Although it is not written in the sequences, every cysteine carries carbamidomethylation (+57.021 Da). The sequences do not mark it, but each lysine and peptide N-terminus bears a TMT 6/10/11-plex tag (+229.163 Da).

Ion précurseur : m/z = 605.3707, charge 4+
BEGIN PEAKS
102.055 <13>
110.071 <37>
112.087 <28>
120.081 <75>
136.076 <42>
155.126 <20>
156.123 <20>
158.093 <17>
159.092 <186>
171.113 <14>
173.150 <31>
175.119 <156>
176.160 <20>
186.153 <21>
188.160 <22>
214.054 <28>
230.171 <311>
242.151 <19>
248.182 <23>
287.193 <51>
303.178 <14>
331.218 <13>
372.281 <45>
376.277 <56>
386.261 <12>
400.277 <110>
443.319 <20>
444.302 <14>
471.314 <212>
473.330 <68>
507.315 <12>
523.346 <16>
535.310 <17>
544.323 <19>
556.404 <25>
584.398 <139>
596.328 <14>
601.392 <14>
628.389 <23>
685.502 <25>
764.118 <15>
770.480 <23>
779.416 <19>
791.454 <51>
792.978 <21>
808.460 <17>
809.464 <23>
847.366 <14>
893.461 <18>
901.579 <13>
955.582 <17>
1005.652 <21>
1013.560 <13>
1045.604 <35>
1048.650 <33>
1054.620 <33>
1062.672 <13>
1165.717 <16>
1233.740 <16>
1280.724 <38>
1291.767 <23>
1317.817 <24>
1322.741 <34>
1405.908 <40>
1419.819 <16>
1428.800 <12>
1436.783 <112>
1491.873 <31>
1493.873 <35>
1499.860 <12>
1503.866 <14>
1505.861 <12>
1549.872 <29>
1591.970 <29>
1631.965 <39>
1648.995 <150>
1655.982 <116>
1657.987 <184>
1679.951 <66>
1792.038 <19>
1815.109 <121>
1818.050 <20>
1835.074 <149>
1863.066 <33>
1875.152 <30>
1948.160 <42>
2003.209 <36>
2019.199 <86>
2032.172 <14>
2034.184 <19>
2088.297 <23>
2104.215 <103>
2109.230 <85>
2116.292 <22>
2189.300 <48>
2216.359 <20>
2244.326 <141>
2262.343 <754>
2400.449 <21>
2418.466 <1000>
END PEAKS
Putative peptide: GIALWGGEKFKQIQR, probability 99%
Modifications: only the fixed ones | Molecular formula: C104[13C]12H187N26[15N]3O26 | Monoisotopic mass: 2417.4516 Da | Mass error: +0.9 ppm | Matched intensity: 51% | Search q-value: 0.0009 | Source protein: Eukaryotic translation initiation factor 3 subunit B (EIF3B, P55884) | Position in protein: 356-370 | Precursor neutral mass: 2417.454 Da | Residues the ladder does not order: G7-E8
Peak annotations:
| m/z | ion |
|---|---|
| 102.055 | immonium E |
| 112.087 | immonium R-NH3 |
| 120.081 | immonium F |
| 158.093 | y1-NH3 |
| 159.092 | immonium W |
| 175.119 | y1 |
| 230.171 | intact tag |
| 287.193 | b1 |
| 303.178 | y2 |
| 372.281 | a2 |
| 400.277 | b2 |
| 443.319 | a3 |
| 471.314 | b3 |
| 544.323 | y4 |
| 556.404 | a4 |
| 584.398 | b4 |
| 770.480 | b5 |
| 901.579 | y5 |
| 1013.560 | b8 |
| 1048.650 | y6 |
| 1405.908 | y7 |
| 1591.970 | y9 |
| 1631.965 | y10-NH3 |
| 1648.995 | y10 |
| 1818.050 | y11-NH3 |
| 1835.074 | y11 |
| 1875.152 | b11 |
| 1948.160 | y12 |
| 2003.209 | b12 |
| 2019.199 | y13 |
| 2088.297 | a13 |
| 2116.292 | b13 |
| 2418.466 | precursor |

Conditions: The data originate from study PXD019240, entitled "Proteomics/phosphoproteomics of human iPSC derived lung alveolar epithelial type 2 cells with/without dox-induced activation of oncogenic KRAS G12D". The sample was sourced from Homo sapiens. The sample: strain: iPSC line with NKX2-1 GFP and SFTPC tdTomato reporters; material: iPSC-derived alveolar epithelial type 2 cells; genotype: doxycycline-inducible KRAS G12D in AAVS1; extract: whole proteome; tmt mix: doxycycline vs vehicle. The enzyme used for digestion was trypsin. Run on Q Exactive HF-X. The software merged each recognised isotope cluster into one peak at charge 1.